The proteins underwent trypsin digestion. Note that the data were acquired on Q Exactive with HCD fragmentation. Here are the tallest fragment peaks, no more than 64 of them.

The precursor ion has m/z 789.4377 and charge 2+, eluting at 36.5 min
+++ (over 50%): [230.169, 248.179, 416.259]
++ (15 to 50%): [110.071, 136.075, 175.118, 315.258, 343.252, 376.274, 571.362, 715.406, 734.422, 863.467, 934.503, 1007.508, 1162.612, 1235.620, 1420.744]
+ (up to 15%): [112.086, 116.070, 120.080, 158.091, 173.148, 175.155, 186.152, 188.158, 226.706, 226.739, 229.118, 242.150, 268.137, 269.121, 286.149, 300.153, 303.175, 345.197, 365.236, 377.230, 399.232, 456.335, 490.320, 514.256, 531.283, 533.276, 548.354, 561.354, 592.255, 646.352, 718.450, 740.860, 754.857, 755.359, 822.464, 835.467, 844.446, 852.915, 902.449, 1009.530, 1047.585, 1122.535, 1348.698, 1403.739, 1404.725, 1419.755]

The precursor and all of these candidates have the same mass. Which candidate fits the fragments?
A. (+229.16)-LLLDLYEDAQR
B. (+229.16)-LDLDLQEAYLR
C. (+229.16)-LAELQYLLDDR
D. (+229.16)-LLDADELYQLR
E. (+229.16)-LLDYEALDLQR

E, (+229.16)-LLDYEALDLQR. Series b and y, matched ions: 7 for A, 6 for B, 4 for C, 10 for D and 17 for E.

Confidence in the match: very high
Fragment assignments:
y1: 175.118
y2: 303.175
y3: 416.259
y4: 531.283
y6: 715.406
y7: 844.446
y8: 1007.508
y9: 1122.535
y10: 1235.620
b1: 343.252
b2: 456.335
b3: 571.362
b4: 734.422
b5: 863.467
b6: 934.503
b7: 1047.585
b8: 1162.612
y1-NH3: 158.091
y2-NH3: 286.149
y3-NH3: 399.232
y4-NH3: 514.256
a1: 315.258
a5: 835.467
LD internal: 229.118
LQ internal: 242.150
ALD internal: 300.153
R-NH3 immonium: 112.086
Y immonium: 136.075
intact tag: 230.169